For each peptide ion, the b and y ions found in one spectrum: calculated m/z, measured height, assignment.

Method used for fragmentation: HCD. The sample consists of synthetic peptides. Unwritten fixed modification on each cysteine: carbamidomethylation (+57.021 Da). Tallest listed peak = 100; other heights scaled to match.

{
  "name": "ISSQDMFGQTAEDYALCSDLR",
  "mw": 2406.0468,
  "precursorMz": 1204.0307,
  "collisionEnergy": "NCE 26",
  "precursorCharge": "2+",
  "peak_mz": [175.119, 288.203, 403.230, 416.214, 490.262, 531.241, 650.293, 662.281, 763.377, 809.350, 834.414, 866.371, 938.914, 994.430, 997.477, 1060.457, 1095.478, 1103.973, 1112.504, 1147.489, 1166.515, 1241.547, 1295.557, 1312.584, 1410.584, 1413.631, 1541.690, 1573.647, 1598.712, 1644.685, 1745.780],
  "rel_int": [19.0, 33.0, 14.0, 5.0, 48.0, 26.0, 100.0, 24.0, 68.0, 32.0, 73.0, 11.0, 3.0, 34.0, 46.0, 16.0, 31.0, 19.0, 60.0, 3.0, 13.0, 60.0, 12.0, 68.0, 10.0, 77.0, 14.0, 4.0, 67.0, 5.0, 22.0],
  "ann": ["y1", "y2", "y3", "b4", "y4", "b5", "y5", "b6", "y6", "b7", "y7", "b8", "y16^2", "b9", "y8", "y18^2", "b10", "y19^2", "y9", "y20^2", "b11", "y10", "b12", "y11", "b13", "y12", "y13", "b14", "y14", "b15", "y15"]
}

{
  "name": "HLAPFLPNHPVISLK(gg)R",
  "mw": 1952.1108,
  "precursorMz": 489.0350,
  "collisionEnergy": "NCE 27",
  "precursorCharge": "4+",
  "peak_mz": [175.119, 251.150, 309.190, 322.187, 417.257, 419.240, 425.582, 463.793, 514.277, 530.341, 532.322, 566.309, 589.344, 612.338, 617.373, 637.870, 668.880, 679.393, 694.412, 730.457, 926.578],
  "rel_int": [3.0, 12.0, 2.0, 17.0, 6.0, 8.0, 11.0, 5.0, 4.0, 5.0, 14.0, 81.0, 5.0, 4.0, 12.0, 100.0, 2.0, 8.0, 12.0, 6.0, 38.0],
  "ann": ["y1", "b2", "y4^2", "b3", "y2", "b4", "y10^3", "y7^2", "b9^2", "y3", "y8^2", "b5", "y9^2", "b11^2", "y4", "y10^2", "b12^2", "b6", "y11^2", "y5", "y7"]
}

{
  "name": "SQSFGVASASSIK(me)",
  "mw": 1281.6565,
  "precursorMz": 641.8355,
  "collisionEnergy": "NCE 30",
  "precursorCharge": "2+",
  "peak_mz": [161.128, 216.098, 274.213, 303.130, 361.245, 448.277, 507.220, 519.314, 606.346, 677.383, 776.451, 833.473, 980.541, 1067.573],
  "rel_int": [4.0, 66.0, 3.0, 23.0, 4.0, 7.0, 3.0, 8.0, 26.0, 75.0, 22.0, 96.0, 45.0, 100.0],
  "ann": ["y1", "b2", "y2", "b3", "y3", "y4", "b5", "y5", "y6", "y7", "y8", "y9", "y10", "y11"]
}

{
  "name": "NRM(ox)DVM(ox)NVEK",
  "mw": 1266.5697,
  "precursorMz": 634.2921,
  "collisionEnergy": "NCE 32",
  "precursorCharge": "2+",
  "peak_mz": [147.113, 271.151, 276.155, 375.224, 390.162, 447.184, 489.267, 496.718, 533.214, 632.282, 636.302, 735.371, 779.317, 850.398, 893.360, 992.429, 1121.471],
  "rel_int": [100.0, 11.1, 61.1, 27.8, 22.2, 33.3, 16.7, 22.2, 38.9, 33.3, 22.2, 16.7, 33.3, 5.6, 33.3, 22.2, 22.2],
  "ann": ["y1", "b2", "y2", "y3", "b6^2", "b7^2", "y4", "b8^2", "b4", "b5", "y5", "y6", "b6", "y7", "b7", "b8", "b9"]
}

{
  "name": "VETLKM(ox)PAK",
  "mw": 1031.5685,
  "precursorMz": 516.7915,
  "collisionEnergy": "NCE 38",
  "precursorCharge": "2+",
  "peak_mz": [147.113, 218.150, 229.118, 315.203, 330.166, 352.212, 402.736, 462.238, 590.333, 703.417, 718.380, 804.465, 933.507],
  "rel_int": [54.0, 16.0, 100.0, 91.0, 25.0, 11.0, 26.0, 30.0, 46.0, 28.0, 15.0, 48.0, 18.0],
  "ann": ["y1", "y2", "b2", "y3", "b3", "y6^2", "y7^2", "y4", "y5", "y6", "b6", "y7", "y8"]
}

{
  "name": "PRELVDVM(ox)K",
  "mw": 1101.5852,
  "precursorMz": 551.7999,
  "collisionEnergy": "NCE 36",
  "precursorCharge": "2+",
  "peak_mz": [147.113, 254.161, 294.148, 355.695, 383.204, 393.217, 405.229, 496.288, 595.356, 710.383, 809.452, 956.487],
  "rel_int": [23.0, 4.0, 10.0, 13.0, 2.0, 6.0, 1.0, 4.0, 8.0, 100.0, 26.0, 3.0],
  "ann": ["y1", "b2", "y2", "b6^2", "b3", "y3", "b7^2", "b4", "b5", "b6", "b7", "b8"]
}

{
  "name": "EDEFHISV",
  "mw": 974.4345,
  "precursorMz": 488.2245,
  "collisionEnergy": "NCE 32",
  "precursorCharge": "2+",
  "peak_mz": [118.086, 205.118, 228.134, 245.077, 318.202, 374.119, 455.261, 602.330, 658.247, 731.372, 771.331, 846.399, 858.363],
  "rel_int": [100.0, 96.7, 8.3, 26.7, 5.0, 3.3, 40.0, 35.0, 30.0, 20.0, 8.3, 11.7, 5.0],
  "ann": ["y1", "y2", "y4^2", "b2", "y3", "b3", "y4", "y5", "b5", "y6", "b6", "y7", "b7"]
}

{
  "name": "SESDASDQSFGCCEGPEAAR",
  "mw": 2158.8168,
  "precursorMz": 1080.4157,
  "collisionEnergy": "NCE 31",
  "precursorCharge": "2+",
  "peak_mz": [175.119, 217.082, 246.156, 304.114, 317.193, 419.141, 490.178, 543.289, 600.310, 729.353, 889.383, 1049.414, 1106.435, 1253.504, 1340.536, 1468.594, 1583.621, 1670.653],
  "rel_int": [14.0, 18.0, 17.0, 5.0, 22.0, 5.0, 14.0, 26.0, 63.0, 20.0, 34.0, 24.0, 100.0, 61.0, 58.0, 18.0, 14.0, 12.0],
  "ann": ["y1", "b2", "y2", "b3", "y3", "b4", "b5", "y5", "y6", "y7", "y8", "y9", "y10", "y11", "y12", "y13", "y14", "y15"]
}

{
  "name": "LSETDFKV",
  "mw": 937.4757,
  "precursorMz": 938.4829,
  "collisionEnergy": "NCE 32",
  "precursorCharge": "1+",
  "peak_mz": [201.123, 246.181, 330.166, 393.250, 431.214, 508.277, 546.241, 609.324, 693.309, 738.367, 821.404, 825.399],
  "rel_int": [24.0, 94.0, 21.0, 82.0, 19.0, 30.0, 100.0, 43.0, 34.0, 12.0, 20.0, 21.0],
  "ann": ["b2", "y2", "b3", "y3", "b4", "y4", "b5", "y5", "b6", "y6", "b7", "y7"]
}